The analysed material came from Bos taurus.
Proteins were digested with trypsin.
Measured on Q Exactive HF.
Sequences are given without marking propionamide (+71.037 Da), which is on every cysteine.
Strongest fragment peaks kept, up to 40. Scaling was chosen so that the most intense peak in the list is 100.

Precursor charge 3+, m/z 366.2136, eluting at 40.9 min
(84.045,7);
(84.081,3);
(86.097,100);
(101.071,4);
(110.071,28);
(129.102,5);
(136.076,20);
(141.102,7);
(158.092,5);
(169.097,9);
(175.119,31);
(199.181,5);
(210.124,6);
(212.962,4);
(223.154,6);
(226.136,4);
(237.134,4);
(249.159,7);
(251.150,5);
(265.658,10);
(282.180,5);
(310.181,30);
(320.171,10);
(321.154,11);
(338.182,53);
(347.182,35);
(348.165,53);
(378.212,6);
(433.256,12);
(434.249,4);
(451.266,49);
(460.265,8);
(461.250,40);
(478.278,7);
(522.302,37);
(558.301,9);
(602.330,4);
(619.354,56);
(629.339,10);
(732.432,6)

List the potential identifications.
1) QVHLPALYR: almost certain, 99%

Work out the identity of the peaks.
86.10 imm L/I, 619.35 y5, 348.17 b3-NH3, 338.18 y2, 451.27 y3, 461.25 b4-NH3, 522.30 y4, 347.18 b3-H2O, 175.12 y1, 310.18 y5++, 110.07 imm H, 136.08 imm Y, 433.26 y3-H2O, 321.15 y2-NH3, 320.17 y2-H2O, 629.34 b6-NH3, 169.10 int. PA, 558.30 b5-NH3, 460.27 b4-H2O, 478.28 b4, 141.10 int. PA-CO, 84.05 imm Q-NH3, 210.12 b2-H2O, 732.43 y6, 223.15 int. HL-CO, 158.09 y1-NH3, 251.15 int. HL, 282.18 int. LPA, 101.07 a1, 237.13 int. VH, 602.33 y5-NH3, 226.14 y3++

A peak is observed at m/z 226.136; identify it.
The ion at m/z 226.136 is y3++, corresponding to the last 3 residues (LYR), charge 2+.

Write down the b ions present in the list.
b4.